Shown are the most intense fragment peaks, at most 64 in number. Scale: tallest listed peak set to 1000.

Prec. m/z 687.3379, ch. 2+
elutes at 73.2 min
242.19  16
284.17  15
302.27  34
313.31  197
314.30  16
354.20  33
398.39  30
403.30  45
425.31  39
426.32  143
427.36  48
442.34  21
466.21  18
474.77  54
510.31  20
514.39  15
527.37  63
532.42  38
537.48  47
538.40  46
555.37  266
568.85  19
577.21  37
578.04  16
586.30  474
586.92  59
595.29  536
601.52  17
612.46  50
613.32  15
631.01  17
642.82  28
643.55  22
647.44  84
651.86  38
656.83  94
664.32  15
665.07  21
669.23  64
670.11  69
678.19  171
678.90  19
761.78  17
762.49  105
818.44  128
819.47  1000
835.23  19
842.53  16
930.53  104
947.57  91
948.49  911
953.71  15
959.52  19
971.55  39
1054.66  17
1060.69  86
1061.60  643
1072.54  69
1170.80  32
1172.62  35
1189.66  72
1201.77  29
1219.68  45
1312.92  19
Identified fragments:
302.27: y2 +FK(+8)
403.30: y3 +T
532.42: y4 +E
647.44: y5 +D
762.49: y6 +D
819.47: y7 +G
948.49: y8 +E
474.77: y8++
1061.60: y9 +I
1189.66: y10 +Q
595.29: y10++
651.86: y11++ +L
313.31: b3 +ALQ
426.32: b4 +I
555.37: b5 +E
612.46: b6 +G
842.53: b8 +DD
971.55: b9 +E
1072.54: b10 +T
1219.68: b11 +F
930.53: y8-H2O
1172.62: y10-NH3
586.30: y10-H2O++
537.48: b5-H2O
1201.77: b11-H2O
398.39: a4
527.37: a5
678.19: p-H2O++
427.36: b4 isotope
613.32: b6 isotope
Possible sequences:
* ALQIEGDDETFK(+8) 0.99
Modifications: a heavy SILAC label on K12
Elemental formula: C53[13C]6H92N12[15N]2O23
Calculated monoisotopic mass: 1372.6602 Da
Error: +0.8 ppm
Matched intensity: 82%
Bond coverage: 11 of 11
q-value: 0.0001
Source protein: Protein GrpE (grpE, A6QHC4)
Residues: 120-131
Order taken from the database: none

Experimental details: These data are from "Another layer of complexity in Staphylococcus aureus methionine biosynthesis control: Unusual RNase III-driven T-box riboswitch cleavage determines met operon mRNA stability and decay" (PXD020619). Sample organism: Staphylococcus aureus subsp. aureus str. Newman. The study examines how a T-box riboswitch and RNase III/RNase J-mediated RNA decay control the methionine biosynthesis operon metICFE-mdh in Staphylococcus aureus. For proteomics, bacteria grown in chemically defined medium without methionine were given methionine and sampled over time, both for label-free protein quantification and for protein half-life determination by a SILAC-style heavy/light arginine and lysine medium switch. The sample was digested using trypsin. Fragmentation technique: CID. Fragment tolerance: 0.5 m/z.